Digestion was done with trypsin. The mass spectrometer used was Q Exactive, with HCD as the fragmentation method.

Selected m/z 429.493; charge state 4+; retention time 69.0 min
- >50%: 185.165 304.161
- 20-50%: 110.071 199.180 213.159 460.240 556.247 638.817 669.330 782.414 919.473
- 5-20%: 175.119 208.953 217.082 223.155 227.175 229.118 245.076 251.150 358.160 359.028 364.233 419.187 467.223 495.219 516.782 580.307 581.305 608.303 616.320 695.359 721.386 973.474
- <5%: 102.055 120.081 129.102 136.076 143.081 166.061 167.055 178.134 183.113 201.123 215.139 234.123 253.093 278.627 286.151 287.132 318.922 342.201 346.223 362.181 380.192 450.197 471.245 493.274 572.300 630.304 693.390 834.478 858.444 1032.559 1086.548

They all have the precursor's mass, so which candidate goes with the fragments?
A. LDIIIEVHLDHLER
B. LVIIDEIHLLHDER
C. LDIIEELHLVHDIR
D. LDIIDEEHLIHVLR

Answer: B
Matched b and y fragment ions: 8 for A, 15 for B, 3 for C and 3 for D.

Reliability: 99%
Fragment matches: 102.055 [imm(E)] | 110.071 [imm(H)] | 175.119 [y1] | 185.165 [a2] | 199.180 [internal-II-CO] | 201.123 [internal-ID-CO] | 213.159 [b2] | 217.082 [internal-DE-CO] | 223.155 [internal-IH-CO] | 227.175 [internal-II] | 229.118 [internal-ID] | 245.076 [internal-DE] | 251.150 [internal-IH] | 253.093 [internal-HD] | 278.627 [y4^2] | 286.151 [y2-H2O] | 287.132 [y2-NH3] | 304.161 [y2] | 342.201 [internal-IID] | 358.160 [internal-IDE] | 362.181 [internal-EIH-H2O] | 364.233 [internal-IHL] | 380.192 [internal-EIH] | 419.187 [y3] | 460.240 [y7^2] | 471.245 [internal-IIDE] | 493.274 [internal-EIHL] | 495.219 [internal-DEIH] | 516.782 [y8^2] | 556.247 [y4] | 572.300 [y9-H2O^2] | 581.305 [y9^2] | 630.304 [y10-NH3^2] | 638.817 [y10^2] | 669.330 [y5] | 695.359 [y11^2] | 782.414 [y6] | 919.473 [y7] | 1032.559 [y8]